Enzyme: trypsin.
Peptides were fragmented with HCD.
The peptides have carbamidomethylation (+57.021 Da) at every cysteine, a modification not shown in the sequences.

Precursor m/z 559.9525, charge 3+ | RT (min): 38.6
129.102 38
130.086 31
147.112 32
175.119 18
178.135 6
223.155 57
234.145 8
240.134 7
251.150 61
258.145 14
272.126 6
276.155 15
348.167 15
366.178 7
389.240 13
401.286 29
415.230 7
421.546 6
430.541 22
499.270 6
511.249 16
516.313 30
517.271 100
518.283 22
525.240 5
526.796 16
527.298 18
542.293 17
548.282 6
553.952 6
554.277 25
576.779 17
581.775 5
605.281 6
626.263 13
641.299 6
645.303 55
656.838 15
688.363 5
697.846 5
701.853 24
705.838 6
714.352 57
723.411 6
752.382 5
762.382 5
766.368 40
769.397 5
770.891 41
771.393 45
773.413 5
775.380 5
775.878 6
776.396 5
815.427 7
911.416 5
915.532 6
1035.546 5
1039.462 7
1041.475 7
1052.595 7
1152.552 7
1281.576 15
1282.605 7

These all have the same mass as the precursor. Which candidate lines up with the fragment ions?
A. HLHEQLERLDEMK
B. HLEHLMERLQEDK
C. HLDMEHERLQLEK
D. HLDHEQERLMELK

Candidate C. Number of matched b and y ions: 7 for A, 5 for B, 15 for C and 9 for D.

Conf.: 99%
Fragment ions: 129.10 is y1-H2O, 130.09 is y1-NH3, 147.11 is y1, 223.16 is a2, 251.15 is b2, 258.15 is y2-H2O, 276.16 is y2, 348.17 is b3-H2O, 366.18 is b3, 389.24 is y3, 518.28 is y8-NH3++, 526.80 is y8++, 527.30 is y8++ M+1, 553.95 is p-H2O+++, 554.28 is p-NH3+++, 626.26 is b5, 645.30 is b10++, 656.84 is y10++, 701.85 is b11++, 705.84 is y11-NH3++, 714.35 is y11++, 762.38 is y12-NH3++, 766.37 is b12++, 770.89 is y12++, 771.39 is y12++ M+1, 915.53 is y7, 1035.55 is y8-NH3, 1052.60 is y8